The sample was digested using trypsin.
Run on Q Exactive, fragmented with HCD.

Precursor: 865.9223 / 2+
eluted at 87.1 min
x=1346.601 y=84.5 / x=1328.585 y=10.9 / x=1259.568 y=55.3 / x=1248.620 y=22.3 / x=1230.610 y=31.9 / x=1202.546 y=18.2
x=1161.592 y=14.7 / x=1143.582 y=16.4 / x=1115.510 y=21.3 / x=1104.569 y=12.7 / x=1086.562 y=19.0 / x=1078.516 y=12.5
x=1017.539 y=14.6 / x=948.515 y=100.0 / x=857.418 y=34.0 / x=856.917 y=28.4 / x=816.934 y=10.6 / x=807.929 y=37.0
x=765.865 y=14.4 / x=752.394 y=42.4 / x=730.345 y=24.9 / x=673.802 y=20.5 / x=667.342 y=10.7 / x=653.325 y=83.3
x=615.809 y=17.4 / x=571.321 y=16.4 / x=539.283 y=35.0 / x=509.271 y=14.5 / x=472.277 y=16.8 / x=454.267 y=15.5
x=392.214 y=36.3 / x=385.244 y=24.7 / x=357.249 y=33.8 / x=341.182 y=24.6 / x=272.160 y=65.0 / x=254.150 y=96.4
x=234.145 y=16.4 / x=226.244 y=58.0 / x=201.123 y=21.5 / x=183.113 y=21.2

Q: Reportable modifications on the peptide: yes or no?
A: Yes. Reportable: phosphorylation on S8.

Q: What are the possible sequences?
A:
- LSALSGSS[Phospho]PVVNFGTSK | 99%

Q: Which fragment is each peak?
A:
y9	948.515
b3-H2O	254.150
y13	1346.601
y6	653.325
b3	272.160
y12	1259.568
y7	752.394
y4	392.214
y5	539.283
parent-H2O(2+) M+1	857.418
a4	357.249
parent-H2O(2+)	856.917
y14(2+)	730.345
b4	385.244
y13-H3PO4	1248.620
b2	201.123
y10	1115.510
b2-H2O	183.113
y13(2+)	673.802
y11	1202.546
b5	472.277
y2	234.145
b5-H2O	454.267
y12-H3PO4	1161.592
y10-H3PO4	1017.539
y10-H3PO4(2+)	509.271
y15(2+)	765.865
y11-H3PO4	1104.569
b11	1078.516
y13-H2O	1328.585
parent-H3PO4(2+)	816.934

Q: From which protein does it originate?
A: Protein STICHEL-like 3 (At4g18820, F4JRP0), residues 118 to 134 (not unique: other genes encoding it, 4).